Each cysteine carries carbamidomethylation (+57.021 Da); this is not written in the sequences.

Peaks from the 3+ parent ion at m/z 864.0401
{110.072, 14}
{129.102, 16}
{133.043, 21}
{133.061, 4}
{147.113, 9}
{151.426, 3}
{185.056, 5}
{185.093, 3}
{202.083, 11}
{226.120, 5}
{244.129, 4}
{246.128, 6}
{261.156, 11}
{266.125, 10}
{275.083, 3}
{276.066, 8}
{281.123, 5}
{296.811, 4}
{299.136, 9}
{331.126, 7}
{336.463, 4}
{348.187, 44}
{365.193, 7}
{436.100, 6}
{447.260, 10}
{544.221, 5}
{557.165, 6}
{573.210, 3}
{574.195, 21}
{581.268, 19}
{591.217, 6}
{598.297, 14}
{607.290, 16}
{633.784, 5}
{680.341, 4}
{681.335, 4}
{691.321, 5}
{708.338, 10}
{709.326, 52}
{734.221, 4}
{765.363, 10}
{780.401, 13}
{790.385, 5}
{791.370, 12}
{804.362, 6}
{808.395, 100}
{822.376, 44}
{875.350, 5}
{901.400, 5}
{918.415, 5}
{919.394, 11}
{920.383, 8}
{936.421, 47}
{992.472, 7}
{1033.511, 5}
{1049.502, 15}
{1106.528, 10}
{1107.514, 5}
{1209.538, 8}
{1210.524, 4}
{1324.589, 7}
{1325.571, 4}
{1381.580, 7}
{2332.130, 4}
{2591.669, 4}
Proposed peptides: {"SNELHQVPSNCDCLNGGTCVSNK": "almost certain"}
Modified residues: only the fixed ones
Molecular formula: C101H164N34O40S3
Calculated mass: 2589.1006 Da
Error: -0.8 ppm
Bonds covered: 19 of 22
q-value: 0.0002
Source protein: Urokinase-type plasminogen activator (PLAU, P00749)
Species: Homo sapiens
Neutral mass: 2589.098 Da
Order not shown by the fragments: S1-N2, L4-H5, P8-S9
Peak annotations:
mz,ion
110.07,immonium H
129.10,y1-18
133.04,immonium C(cam)
147.11,y1
185.06,b2-17
185.09,PS internal
202.08,b2
244.13,y2-17
261.16,y2
266.13,HQ internal
275.08,NC internal
276.07,CD internal
281.12,PSN-18 internal
299.14,PSN internal
331.13,b3
348.19,y3
365.19,HQV internal
436.10,CDC internal
447.26,y4
574.20,PSNCD internal
581.27,b5
607.29,y5
633.78,b11^2
681.34,a6
691.32,b6-18
708.34,y6
709.33,b6
734.22,PSNCDC internal
765.36,y7
780.40,a7
790.39,b7-18
791.37,b7-17
804.36,y8-18
808.40,b7
822.38,y8
918.42,y9-18
919.39,y9-17
936.42,y9
992.47,b9
1049.50,y10
1106.53,b10
1209.54,y11
1381.58,b12

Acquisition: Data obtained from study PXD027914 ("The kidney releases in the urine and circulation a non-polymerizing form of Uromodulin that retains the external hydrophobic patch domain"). The sample was sourced from Homo sapiens. Conditions of this sample: material: urine; method: Orbitrap Exploris 480, FAIMS 3 compensation voltages, 180 min gradient. The peptides come from proteins digested with trypsin. Frag. method: HCD.